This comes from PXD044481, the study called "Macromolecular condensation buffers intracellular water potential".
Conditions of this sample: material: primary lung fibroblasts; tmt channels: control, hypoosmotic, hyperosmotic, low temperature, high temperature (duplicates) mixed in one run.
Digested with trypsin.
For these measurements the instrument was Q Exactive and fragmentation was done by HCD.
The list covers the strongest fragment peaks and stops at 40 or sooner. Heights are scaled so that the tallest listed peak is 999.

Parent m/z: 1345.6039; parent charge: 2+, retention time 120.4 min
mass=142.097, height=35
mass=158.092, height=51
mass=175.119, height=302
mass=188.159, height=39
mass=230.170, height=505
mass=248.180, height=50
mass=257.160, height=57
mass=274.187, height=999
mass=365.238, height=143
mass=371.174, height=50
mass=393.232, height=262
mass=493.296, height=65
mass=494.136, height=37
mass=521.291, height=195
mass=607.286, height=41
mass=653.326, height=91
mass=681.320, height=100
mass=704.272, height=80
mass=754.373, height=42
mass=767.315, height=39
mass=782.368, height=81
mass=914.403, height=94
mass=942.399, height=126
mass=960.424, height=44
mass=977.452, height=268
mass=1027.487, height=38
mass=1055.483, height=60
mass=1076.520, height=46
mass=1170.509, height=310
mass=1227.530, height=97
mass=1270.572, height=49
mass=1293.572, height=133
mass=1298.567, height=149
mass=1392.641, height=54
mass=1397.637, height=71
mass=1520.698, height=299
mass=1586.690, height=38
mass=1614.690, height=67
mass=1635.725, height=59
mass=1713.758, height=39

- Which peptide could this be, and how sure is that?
  (tmt)-YQC(cam)TC(cam)LDGAVGC(cam)VPLC(cam)SMDVR - 99%

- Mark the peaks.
  - y1-NH3, 158.09
- y1, 175.12
- whole tag, 230.17
- y2-NH3, 257.16
- y2, 274.19
- a1, 365.24
- internal-PLC(cam), 371.17
- b1, 393.23
- a2, 493.30
- internal-C(cam)SMD, 494.14
- b2, 521.29
- y5, 607.29
- a3, 653.33
- b3, 681.32
- internal-PLC(cam)SMD, 704.27
- a4, 754.37
- y6, 767.32
- b4, 782.37
- a5, 914.40
- b5, 942.40
- y8-NH3, 960.42
- y8, 977.45
- a6, 1027.49
- b6, 1055.48
- y9, 1076.52
- b7, 1170.51
- b8, 1227.53
- a9, 1270.57
- y11, 1293.57
- b9, 1298.57
- y12, 1392.64
- b10, 1397.64
- y14, 1520.70
- a12, 1586.69
- b12, 1614.69
- y15, 1635.73
- b13, 1713.76